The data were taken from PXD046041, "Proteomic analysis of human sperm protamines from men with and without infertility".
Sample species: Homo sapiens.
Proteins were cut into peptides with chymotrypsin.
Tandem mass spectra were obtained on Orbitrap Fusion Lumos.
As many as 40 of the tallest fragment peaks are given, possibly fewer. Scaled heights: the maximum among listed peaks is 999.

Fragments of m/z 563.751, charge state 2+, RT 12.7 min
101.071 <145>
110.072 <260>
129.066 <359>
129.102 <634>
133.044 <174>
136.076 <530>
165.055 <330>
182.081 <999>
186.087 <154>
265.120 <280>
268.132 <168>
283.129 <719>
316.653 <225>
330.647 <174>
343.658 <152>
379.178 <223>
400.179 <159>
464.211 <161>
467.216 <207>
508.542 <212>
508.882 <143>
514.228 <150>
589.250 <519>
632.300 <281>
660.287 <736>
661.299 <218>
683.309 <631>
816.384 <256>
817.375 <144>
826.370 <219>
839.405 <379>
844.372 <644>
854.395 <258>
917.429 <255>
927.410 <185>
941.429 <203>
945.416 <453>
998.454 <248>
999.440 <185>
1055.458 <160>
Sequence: AGGSC[Carbamidomethyl]RAPSTY (prob. 99%)
Mods: carbamidomethylation on C5
Intensity explained: 64%
Precursor neutral mass: 1125.487 Da
Labelled peaks: 101.071 -> a2, 129.066 -> b2, 133.044 -> Imm-C(cam), 136.076 -> Imm-Y, 182.081 -> y1, 186.087 -> b3, 265.120 -> y2-18, 283.129 -> y2, 330.647 -> b7(2+), 379.178 -> b8(2+), 464.211 -> b10-18(2+), 467.216 -> y4, 589.250 -> b6, 660.287 -> b7, 826.370 -> b9-18, 844.372 -> b9, 854.395 -> y7, 917.429 -> a10, 927.410 -> b10-18, 941.429 -> y8, 945.416 -> b10, 998.454 -> y9, 1055.458 -> y10